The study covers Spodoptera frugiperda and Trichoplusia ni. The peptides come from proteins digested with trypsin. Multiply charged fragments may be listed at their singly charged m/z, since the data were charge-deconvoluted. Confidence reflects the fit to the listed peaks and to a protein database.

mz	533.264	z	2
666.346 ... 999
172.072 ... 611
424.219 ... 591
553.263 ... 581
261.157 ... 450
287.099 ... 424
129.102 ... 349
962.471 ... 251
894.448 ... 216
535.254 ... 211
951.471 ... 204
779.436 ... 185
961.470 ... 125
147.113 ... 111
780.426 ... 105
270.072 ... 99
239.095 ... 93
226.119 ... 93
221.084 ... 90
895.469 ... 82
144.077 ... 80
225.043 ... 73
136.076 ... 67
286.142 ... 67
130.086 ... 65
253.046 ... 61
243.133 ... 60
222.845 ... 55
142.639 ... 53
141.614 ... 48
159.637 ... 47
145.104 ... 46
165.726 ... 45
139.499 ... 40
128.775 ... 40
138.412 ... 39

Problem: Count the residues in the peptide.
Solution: 9 residues.

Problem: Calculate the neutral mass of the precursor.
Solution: It comes to 1064.513 Da, via (m/z − 1.00728) × 2.

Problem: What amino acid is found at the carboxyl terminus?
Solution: K, that is, lysine.

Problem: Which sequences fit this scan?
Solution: NGDLLEYNK (confidence 99%)

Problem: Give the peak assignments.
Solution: 666.346 is y5; 172.072 is b2; 424.219 is y3; 553.263 is y4; 261.157 is y2; 287.099 is b3; 129.102 is y1-H2O; 894.448 is y7; 535.254 is y4-H2O; 951.471 is y8; 779.436 is y6; 147.113 is y1; 270.072 is b3-NH3; 144.077 is a2; 136.076 is Y immonium; 286.142 is internal-GDL; 130.086 is y1-NH3; 243.133 is internal-LE